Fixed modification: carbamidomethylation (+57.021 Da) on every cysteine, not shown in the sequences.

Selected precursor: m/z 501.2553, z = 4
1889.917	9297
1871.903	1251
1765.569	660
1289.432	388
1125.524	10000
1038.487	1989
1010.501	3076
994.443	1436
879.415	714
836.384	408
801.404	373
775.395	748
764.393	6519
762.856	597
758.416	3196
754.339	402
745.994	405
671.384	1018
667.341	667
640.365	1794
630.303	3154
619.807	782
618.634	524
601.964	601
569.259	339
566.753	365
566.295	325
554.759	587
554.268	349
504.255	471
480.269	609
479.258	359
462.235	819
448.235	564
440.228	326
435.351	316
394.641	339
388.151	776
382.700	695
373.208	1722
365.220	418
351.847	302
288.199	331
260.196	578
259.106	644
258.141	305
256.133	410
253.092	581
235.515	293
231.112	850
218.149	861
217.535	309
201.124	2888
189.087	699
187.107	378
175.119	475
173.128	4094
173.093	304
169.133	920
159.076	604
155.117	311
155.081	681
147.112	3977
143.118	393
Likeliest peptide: LSTVRVSQHDDPTSNFAK, 99%
Molecular formula: C85H136N26O30; Calculated monoisotopic mass: 2000.9916 Da; Cleavages seen: 11 of 17; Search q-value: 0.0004; Protein match: Acetyl-CoA carboxylase (pod-2, H2L0M0); Taxon: Caenorhabditis elegans; Measured neutral mass: 2000.992 Da; Order taken from the database: T3-H9
Peak labels: 147.112 y1 | 173.128 a2 | 201.124 b2 | 218.149 y2 | 365.220 y3 | 382.700 y7(2+) | 462.235 y4-NH3 | 479.258 y4 | 566.295 y5 | 619.807 b11(2+) | 630.303 y17(3+) | 667.341 y6 | 764.393 y7 | 879.415 y8 | 994.443 y9 | 1871.903 y17-NH3

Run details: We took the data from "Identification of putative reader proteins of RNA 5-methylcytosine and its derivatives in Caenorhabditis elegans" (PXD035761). In terms of species, the sample is from Caenorhabditis elegans. Recorded for this sample: material: whole worm lysate, RNA bait pulldown; time: gravid adult; medium: NGM plates with E. coli HB101. The digest was prepared with trypsin. MS instrument: Q Exactive. Fragments with a clear isotope pattern were recalculated as singly charged ions.